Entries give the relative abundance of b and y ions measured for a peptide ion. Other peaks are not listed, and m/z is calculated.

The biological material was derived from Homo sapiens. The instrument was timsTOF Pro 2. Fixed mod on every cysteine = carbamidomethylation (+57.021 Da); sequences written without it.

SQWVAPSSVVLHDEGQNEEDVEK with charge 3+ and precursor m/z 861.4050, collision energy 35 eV
- [1091.019,999] y20²⁺
- [1047.459,702] y9
- [490.251,554] y4
- [913.924,547] y16²⁺
- [862.379,533] y7
- [1218.551,513] b22²⁺
- [501.246,479] b4
- [402.177,432] b3
- [1041.485,405] y19²⁺
- [1184.059,378] y21²⁺

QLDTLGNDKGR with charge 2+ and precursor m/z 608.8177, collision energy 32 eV
- [975.485,999] y9
- [646.327,946] y6
- [860.458,483] y8
- [589.305,409] y5
- [571.309,373] b5
- [759.411,370] y7
- [458.225,350] b4
- [742.373,344] b7
- [857.400,323] b8
- [357.177,225] b3
- [360.235,222] y3
- [475.262,216] y4
- [1088.569,175] y10
- [1042.516,145] b10
- [242.150,119] b2
- [628.330,41] b6

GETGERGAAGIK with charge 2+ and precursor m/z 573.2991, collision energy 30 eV
- [886.401,999] b10
- [758.343,574] b8
- [388.255,370] y4
- [630.284,276] b6
- [999.485,248] b11
- [858.479,199] y9
- [829.380,188] b9
- [959.527,171] y10

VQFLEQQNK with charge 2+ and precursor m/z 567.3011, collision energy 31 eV
- [906.468,999] y7
- [646.315,685] y5
- [759.400,637] y6
- [517.273,261] y4
- [389.214,229] y3
- [375.203,212] b3
- [228.134,148] b2
- [488.287,104] b4
- [617.329,97] b5
- [745.388,62] b6
- [987.489,47] b8
- [873.446,42] b7
- [1034.526,40] y8

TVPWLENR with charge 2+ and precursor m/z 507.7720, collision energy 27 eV
- [814.421,999] y6
- [717.368,541] y5
- [531.289,353] y4
- [418.204,103] y3
- [597.340,47] b5
- [289.162,40] y2
- [913.489,38] y7